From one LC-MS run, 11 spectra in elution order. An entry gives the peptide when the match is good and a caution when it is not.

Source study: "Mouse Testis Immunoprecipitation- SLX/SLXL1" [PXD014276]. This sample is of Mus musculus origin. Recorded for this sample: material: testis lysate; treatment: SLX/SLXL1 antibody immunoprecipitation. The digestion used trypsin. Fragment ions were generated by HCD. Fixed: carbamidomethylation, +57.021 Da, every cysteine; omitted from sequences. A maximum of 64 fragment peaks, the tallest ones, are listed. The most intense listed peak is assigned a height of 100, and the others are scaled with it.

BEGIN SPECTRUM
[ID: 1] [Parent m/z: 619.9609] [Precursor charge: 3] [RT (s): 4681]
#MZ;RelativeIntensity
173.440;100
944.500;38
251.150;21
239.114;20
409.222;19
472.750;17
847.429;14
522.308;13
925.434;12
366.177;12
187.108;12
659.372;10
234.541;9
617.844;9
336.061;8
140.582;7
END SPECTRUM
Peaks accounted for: int. VS (187.108), int. TH (239.114), b(2) (251.150), b(3) (366.177), y(3) (409.222), y(8) 2+ (472.750), y(4) (522.308), y(5) (659.372), y(7) (847.429), y(8) (944.500)
Match: LHDVSDMDPSTHIFSR at M+1
Confidence: probable
Organism: Mus musculus

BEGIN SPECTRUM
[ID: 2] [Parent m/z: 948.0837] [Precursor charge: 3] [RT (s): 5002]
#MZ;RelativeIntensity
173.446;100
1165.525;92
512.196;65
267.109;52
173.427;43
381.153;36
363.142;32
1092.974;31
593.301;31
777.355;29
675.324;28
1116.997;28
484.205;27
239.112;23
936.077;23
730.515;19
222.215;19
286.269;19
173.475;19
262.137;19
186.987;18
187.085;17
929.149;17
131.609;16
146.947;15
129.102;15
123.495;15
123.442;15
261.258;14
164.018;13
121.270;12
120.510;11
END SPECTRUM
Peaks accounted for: y(1)-H2O (129.102), a(2) (239.112), y(2) (262.137), b(2) (267.109), b(3)-H2O (363.142), b(3) (381.153), b(4) (512.196), y(5) (593.301), y(11) 2+ (675.324), y(19) 2+ (1116.997), y(20) 2+ (1165.525)
Match: HENMPPQVEADEDIRDEQDSMLDK at M+1
Confidence: probable
Organism: Mus musculus

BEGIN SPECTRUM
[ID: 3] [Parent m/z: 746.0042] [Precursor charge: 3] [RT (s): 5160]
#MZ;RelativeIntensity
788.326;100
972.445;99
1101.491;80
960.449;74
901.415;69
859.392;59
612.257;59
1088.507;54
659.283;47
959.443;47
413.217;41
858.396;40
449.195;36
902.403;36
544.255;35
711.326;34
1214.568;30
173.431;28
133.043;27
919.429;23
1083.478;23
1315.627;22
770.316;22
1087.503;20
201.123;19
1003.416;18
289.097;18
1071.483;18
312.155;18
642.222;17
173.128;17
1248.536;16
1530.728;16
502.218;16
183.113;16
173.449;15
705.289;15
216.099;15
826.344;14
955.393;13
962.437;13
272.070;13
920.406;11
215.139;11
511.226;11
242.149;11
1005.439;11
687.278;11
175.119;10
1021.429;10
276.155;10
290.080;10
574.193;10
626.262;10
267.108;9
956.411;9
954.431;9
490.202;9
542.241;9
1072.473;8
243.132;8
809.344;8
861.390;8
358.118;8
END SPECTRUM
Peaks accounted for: imm(C(cam)) (133.043), a(2) (173.128), b(2)-H2O (183.113), b(2) (201.123), int. TL (215.139), int. SQ (216.099), int. LE (243.132), int. HE (267.108), int. EC-H2O (272.070), y(2) (276.155), int. EC (290.080), b(3)-H2O (312.155), y(3) (413.217), b(4) (490.202), y(9)-H2O 2+ (542.241), y(4) (544.255), y(5) (659.283), b(6)-H2O (687.278), b(6) (705.289), y(6)-H2O (770.316), y(6) (788.326), y(7) (901.415), y(8)-H2O (954.431), y(8) (972.445), b(9)-H2O (1003.416), b(9) (1021.429), y(9)-H2O (1083.478), y(9) (1101.491), y(10) (1214.568), y(11) (1315.627), y(13) (1530.728)
Match: LSECSQSQTLEAIEDMHEK at M+1
Confidence: confident

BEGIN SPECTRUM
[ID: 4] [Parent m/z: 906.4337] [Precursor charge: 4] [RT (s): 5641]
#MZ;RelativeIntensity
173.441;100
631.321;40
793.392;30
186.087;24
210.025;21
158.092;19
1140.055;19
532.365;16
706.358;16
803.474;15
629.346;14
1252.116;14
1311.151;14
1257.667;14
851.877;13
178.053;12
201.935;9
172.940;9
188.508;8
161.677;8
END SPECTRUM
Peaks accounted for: a(2) (158.092), b(2) (186.087), y(4) (532.365), y(11) 2+ (629.346), y(7) (803.474), y(23)-NH3 2+ (1252.116), y(11) (1257.667)
Match: NASELDLMEVQNPVTHDDGNANPEEVVGDTRKK at M+1
Confidence: possible
Competing matches: NASELDLMEVQNPVTHDDGNAN[Deamidated]PEEVVGDTRKK, unlikely; NASELDLMEVQNPVTHDDGN[Deamidated]ANPEEVVGDTRKK, unlikely
A deamidated peptide is hard to tell from a heavier isotope of the unmodified one.

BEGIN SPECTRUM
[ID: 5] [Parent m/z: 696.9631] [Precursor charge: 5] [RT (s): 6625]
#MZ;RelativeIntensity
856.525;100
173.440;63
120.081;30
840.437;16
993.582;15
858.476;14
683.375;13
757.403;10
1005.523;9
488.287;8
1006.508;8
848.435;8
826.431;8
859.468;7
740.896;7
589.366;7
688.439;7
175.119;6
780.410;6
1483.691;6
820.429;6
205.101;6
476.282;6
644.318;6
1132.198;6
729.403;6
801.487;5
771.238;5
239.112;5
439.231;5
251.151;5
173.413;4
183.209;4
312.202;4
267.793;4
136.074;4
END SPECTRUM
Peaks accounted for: imm(F) (120.081), y(1) (175.119), a(2) (205.101), int. TH (239.112), int. IH (251.151), int. VTHT (439.231), y(4) (476.282), y(9)-H2O 2+ (488.287), y(5) (589.366), b(6) (644.318), y(13) 2+ (683.375), y(6) (688.439), a(7) (729.403), y(14) 2+ (740.896), b(7) (757.403), b(8)-H2O (840.437), y(16) 2+ (848.435), y(8) (856.525), y(9) (993.582), b(9) (1005.523)
Match: MTGRPTLTFPVTHTMLTNDGSDIHPAVLSTIR at M+1
Confidence: probable
Organism: Mus musculus

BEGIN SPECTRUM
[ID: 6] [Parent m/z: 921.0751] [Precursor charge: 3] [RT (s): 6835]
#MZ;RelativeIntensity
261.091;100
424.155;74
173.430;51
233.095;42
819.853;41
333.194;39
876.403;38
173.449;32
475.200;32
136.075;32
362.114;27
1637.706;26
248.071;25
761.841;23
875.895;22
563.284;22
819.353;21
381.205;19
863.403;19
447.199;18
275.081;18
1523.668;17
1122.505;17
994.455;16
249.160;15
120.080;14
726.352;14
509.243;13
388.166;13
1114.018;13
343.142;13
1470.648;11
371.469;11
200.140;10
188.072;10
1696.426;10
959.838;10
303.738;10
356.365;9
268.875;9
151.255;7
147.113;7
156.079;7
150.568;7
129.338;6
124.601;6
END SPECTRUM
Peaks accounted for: imm(Y) (136.075), y(1) (147.113), a(2) (233.095), int. SC (248.071), b(2) (261.091), int. CN (275.081), y(2) (333.194), int. SCN (362.114), int. CNI (388.166), b(3) (424.155), int. LSCN (475.200), y(4) (563.284), y(5) (726.352), y(12) 2+ (761.841), y(13) 2+ (819.353), y(13) 2+ M+1 (819.853), y(6) (863.403), y(14) 2+ (875.895), y(14) 2+ M+1 (876.403), y(7) (994.455), y(8) (1122.505), y(13) (1637.706)
Match: MEYLSCNILN[Deamidated]GNTQQMHYTEWK
Confidence: likely
Competing matches: MEYLSCNILNGN[Deamidated]TQQMHYTEWK, unlikely
Organism: Mus musculus

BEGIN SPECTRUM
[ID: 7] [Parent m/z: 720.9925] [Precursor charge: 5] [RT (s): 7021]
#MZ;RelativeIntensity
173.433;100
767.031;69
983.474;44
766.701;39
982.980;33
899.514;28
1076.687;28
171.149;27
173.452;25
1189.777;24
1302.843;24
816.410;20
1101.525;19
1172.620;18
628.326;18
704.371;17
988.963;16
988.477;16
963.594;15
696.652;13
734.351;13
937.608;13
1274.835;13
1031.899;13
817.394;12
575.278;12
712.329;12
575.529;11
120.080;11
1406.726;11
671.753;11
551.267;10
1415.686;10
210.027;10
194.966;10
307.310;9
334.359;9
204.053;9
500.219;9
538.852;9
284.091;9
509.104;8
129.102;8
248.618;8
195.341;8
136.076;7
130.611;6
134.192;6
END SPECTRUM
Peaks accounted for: b(9) 2+ (538.852), y(5) (628.326), y(20) 3+ (734.351), y(21) 3+ (766.701), y(21) 3+ M+1 (767.031), y(14) 2+ (816.410), b(8) (963.594), y(18) 2+ (988.477), b(9) (1076.687), b(10) (1189.777), b(11) (1302.843)
Match: LLQLRPELLLLPPQSAADGGPCRPELHPMQPR at M+1
Confidence: probable
Organism: Mus musculus

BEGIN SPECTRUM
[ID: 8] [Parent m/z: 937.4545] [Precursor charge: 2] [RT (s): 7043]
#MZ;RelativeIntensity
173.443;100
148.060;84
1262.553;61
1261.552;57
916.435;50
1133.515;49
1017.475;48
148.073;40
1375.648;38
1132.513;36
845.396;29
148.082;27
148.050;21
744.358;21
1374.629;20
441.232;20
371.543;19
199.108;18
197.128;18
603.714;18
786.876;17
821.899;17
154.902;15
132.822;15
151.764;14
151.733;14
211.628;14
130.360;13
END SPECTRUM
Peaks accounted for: y(5) (744.358), y(6) (845.396), y(7) (916.435), y(8) (1017.475), y(9) (1132.513), y(9) M+1 (1133.515), y(10) (1261.552), y(10) M+1 (1262.553)
Match: LNSVTPEDTATYFCVR at M+1
Confidence: likely
Competing matches: LN[Deamidated]SVTPEDTATYFCVR, unlikely
A deamidated peptide is hard to tell from a heavier isotope of the unmodified one.

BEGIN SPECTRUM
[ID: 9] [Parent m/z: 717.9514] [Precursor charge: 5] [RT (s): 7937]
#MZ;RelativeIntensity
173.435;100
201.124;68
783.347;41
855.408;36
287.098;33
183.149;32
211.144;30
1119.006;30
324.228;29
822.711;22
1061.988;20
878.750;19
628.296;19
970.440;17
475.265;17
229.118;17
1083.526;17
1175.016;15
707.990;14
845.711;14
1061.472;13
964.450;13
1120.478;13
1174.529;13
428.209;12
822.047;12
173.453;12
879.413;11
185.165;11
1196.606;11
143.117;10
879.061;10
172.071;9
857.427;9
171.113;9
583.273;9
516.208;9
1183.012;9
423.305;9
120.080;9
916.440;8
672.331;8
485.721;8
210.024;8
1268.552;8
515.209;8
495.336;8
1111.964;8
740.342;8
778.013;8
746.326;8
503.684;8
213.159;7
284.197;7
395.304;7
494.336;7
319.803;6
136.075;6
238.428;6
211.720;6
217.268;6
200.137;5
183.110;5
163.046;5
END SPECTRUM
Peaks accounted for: imm(F) (120.080), int. VA-CO (143.117), int. VA (171.113), int. GN (172.071), int. IP-CO (183.149), int. LV-CO (185.165), a(2) (201.124), int. IP (211.144), int. LV (213.159), b(2) (229.118), int. LVA (284.197), int. DGN (287.098), int. IPL (324.228), y(8) 2+ (428.209), y(4) (475.265), y(9) 2+ (485.721), int. PLLVA (494.336), b(5) (515.209), int. ACHF (516.208), b(6) (628.296), y(12) 2+ (672.331), y(19) 3+ (707.990), y(20) 3+ (746.326), y(22) 3+ (822.047), y(23) 3+ (845.711), y(8) (855.408), y(24) 3+ (878.750), y(25) 3+ (916.440), y(17) 2+ (964.450), y(9) (970.440), y(19) 2+ (1061.472), y(10) (1083.526), y(20) 2+ (1119.006), y(21)-NH3 2+ (1174.529), y(21) 2+ (1183.012), y(11) (1196.606)
Match: DLDGNIPLLVAVQN[Deamidated]GHSEACHFLLDHGADVNSR at M+1
Confidence: probable
Organism: Mus musculus

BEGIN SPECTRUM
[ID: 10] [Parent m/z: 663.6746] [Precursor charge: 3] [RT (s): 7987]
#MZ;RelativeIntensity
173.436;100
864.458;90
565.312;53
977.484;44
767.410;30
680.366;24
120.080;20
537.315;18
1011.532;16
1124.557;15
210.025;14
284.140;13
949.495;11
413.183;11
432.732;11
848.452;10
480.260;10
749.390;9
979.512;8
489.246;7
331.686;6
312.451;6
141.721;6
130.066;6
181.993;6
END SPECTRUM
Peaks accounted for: imm(F) (120.080), int. PW (284.140), b(6) 2+ (331.686), int. PWE (413.183), y(8) 2+ (432.732), y(4) (480.260), b(8) 2+ (489.246), a(5) (537.315), b(5) (565.312), y(6) (680.366), y(7)-H2O (749.390), y(7) (767.410), b(7) (848.452), y(8) (864.458), a(8) (949.495), b(8) (977.484), y(9) (1011.532), b(9) (1124.557)
Match: DRPPVPWEFPSSLAFSR at M+1
Confidence: confident
Organism: Mus musculus

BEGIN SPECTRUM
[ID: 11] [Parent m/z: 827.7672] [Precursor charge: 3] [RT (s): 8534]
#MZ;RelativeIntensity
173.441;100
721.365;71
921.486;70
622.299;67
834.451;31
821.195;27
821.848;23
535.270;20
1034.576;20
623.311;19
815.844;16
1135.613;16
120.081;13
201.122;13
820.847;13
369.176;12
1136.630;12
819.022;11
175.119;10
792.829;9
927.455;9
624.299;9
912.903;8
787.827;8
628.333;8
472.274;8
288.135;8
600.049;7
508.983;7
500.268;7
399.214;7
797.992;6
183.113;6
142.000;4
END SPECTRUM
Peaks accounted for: imm(F) (120.081), y(1) (175.119), a(2) (201.122), b(4)-H2O (369.176), a(5) (472.274), b(5) (500.268), y(4) (535.270), y(5) (622.299), b(6) (628.333), y(6) (721.365), y(7) (834.451), y(8) (921.486), b(10) (927.455), y(9) (1034.576), y(10) (1135.613)
Match: EVTGLQGGQGLTGFTLSLVSSLCR at M+1
Confidence: probable
Organism: Mus musculus